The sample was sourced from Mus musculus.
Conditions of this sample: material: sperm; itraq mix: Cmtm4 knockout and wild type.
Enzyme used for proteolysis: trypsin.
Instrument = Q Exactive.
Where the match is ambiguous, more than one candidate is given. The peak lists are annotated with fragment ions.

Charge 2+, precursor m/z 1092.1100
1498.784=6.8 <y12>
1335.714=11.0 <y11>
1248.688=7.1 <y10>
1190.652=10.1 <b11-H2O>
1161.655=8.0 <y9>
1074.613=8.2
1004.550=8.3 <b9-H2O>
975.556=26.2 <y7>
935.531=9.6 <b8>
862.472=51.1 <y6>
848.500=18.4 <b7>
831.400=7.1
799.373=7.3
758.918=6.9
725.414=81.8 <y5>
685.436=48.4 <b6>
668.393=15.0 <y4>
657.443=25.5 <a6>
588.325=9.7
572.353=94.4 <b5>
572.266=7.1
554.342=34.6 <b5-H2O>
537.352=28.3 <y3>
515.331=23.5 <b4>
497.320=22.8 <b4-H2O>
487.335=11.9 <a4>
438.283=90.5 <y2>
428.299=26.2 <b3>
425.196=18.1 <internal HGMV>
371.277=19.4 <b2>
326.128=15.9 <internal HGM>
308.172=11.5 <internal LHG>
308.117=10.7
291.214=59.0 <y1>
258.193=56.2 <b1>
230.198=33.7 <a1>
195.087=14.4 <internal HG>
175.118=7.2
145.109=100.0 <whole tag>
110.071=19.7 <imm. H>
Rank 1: [+144.1021]-ILGSGIYSSSVLHGMVFK[+144.1021] (prob. 99%)
Modifications: an iTRAQ 4-plex tag on the N-terminus and an iTRAQ 4-plex tag on K18
Elemental formula: C95[13C]6H163N23[15N]2O26S
Precursor error: -0.4 ppm
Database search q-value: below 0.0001
Source protein: T-complex protein 1 subunit theta (Cct8, P42932)
Protein's organism: Mus musculus
Neutral mass: 2182.205 Da
Residues whose order the peaks leave open: S10-V11